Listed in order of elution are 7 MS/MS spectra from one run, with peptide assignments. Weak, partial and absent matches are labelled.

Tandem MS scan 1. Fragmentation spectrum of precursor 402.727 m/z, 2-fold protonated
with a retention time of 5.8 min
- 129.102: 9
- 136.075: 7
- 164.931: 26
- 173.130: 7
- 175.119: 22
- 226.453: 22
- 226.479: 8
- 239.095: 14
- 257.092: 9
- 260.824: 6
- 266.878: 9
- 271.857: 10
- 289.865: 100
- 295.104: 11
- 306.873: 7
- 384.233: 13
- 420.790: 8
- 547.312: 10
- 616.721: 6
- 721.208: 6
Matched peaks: -
Candidate peptides: no reliable match
Measured neutral mass: 803.439 Da

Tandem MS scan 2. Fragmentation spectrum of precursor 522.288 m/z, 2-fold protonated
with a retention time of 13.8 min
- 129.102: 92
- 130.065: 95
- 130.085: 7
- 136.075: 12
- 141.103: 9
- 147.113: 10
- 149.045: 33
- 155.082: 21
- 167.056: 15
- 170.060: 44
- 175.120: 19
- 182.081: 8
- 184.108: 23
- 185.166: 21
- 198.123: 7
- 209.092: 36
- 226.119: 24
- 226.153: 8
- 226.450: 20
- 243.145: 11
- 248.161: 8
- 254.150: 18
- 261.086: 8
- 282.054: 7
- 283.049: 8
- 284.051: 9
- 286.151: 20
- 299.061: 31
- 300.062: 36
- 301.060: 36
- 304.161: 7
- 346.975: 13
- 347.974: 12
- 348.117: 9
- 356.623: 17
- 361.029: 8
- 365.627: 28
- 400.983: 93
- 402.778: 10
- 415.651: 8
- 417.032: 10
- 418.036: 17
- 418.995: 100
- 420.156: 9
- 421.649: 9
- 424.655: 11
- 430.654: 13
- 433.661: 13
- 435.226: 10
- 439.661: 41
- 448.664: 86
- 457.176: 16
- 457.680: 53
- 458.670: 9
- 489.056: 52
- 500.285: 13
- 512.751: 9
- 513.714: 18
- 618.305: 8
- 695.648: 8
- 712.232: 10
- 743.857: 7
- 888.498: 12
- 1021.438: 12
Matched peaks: -
Candidate peptides: no reliable match
Measured neutral mass: 1042.561 Da

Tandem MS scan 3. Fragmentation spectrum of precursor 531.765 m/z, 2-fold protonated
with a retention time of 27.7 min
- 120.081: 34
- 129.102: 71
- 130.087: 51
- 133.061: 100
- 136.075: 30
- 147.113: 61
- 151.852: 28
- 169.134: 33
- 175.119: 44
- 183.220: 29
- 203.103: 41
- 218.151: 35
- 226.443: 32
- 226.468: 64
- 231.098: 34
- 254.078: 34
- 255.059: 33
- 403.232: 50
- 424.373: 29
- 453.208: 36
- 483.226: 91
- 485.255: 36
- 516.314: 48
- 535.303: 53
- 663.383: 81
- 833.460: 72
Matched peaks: -
Candidate peptides: not identified
Measured neutral mass: 1061.515 Da

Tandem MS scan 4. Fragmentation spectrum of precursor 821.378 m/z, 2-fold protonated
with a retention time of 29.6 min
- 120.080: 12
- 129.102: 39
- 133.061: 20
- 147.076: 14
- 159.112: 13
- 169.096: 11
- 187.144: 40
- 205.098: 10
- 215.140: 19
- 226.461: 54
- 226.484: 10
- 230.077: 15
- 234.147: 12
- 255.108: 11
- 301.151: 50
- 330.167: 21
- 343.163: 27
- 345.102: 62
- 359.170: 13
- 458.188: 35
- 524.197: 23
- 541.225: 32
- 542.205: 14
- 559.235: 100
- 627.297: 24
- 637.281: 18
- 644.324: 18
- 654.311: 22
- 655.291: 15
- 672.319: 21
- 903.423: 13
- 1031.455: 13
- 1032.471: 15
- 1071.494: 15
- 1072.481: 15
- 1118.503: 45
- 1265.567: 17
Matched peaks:
  120.080 imm. F
  205.098 b2
  359.170 b4-H2O
  903.423 y7
  1031.455 y9
  1118.503 y10
  1265.567 y11
Candidate peptides: {"FGATFSGANDEQIER": 0.90}
PTMs: none | Formula: C70H104N20O26 | Backbone bonds with an ion: 5 of 14 | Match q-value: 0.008 | Measured neutral mass: 1640.741 Da

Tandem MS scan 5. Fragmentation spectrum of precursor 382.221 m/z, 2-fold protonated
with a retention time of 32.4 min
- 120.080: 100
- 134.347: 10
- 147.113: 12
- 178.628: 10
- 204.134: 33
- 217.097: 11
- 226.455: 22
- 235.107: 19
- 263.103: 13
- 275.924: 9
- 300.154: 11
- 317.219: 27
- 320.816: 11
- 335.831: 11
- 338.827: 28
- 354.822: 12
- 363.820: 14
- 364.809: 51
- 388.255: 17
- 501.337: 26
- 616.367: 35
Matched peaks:
  120.080 imm. F
  147.113 y1
  204.134 y2
  235.107 a2
  263.103 b2
  300.154 int DLA
  317.219 y3
  388.255 y4
  501.337 y5
  616.367 y6
Candidate peptides: {"FDLALGK": 0.95}
PTMs: none | Formula: C36H58N8O10 | Backbone bonds with an ion: 6 of 6 | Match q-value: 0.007 | Measured neutral mass: 762.427 Da

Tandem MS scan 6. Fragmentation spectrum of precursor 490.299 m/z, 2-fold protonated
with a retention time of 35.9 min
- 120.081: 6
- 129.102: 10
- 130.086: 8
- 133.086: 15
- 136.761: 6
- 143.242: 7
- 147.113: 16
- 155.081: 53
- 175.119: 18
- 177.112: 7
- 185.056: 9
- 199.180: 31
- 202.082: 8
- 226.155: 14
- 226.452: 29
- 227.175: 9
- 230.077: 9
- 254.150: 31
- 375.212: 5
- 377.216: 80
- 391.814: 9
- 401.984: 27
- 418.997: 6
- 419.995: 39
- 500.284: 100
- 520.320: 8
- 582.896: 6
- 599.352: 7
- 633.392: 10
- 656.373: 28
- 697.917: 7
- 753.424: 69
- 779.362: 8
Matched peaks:
  155.081 int PG
  175.119 y1
  199.180 a2
  227.175 b2
  254.150 int PGV
  377.216 y7++
  500.284 y4
  599.352 y5
  656.373 y6
  753.424 y7
Candidate peptides: {"LLPGVPLDR": 0.90}
PTMs: none | Formula: C45H78N12O12 | Backbone bonds with an ion: 5 of 8 | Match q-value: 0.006 | Measured neutral mass: 978.583 Da

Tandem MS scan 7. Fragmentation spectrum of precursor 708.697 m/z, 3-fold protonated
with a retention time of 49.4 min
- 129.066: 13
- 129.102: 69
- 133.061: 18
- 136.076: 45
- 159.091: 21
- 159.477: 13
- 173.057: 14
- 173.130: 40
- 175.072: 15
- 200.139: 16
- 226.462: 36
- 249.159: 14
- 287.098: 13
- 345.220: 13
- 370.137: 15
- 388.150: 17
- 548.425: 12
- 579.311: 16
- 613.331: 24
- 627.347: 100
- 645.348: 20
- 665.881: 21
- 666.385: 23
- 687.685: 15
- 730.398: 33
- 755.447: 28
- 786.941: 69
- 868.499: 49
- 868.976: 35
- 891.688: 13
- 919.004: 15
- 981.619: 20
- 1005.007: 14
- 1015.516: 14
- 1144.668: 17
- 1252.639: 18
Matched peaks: -
Candidate peptides: no confident match
Measured neutral mass: 2123.069 Da

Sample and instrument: Recorded for this sample: organism: Mycobacterium smegmatis; material: cell lysate immunoprecipitate; treatment: anti-FLAG pull-down; time: 12 h growth. Peptides were generated by digestion with trypsin. These are HCD spectra acquired on orbitrap.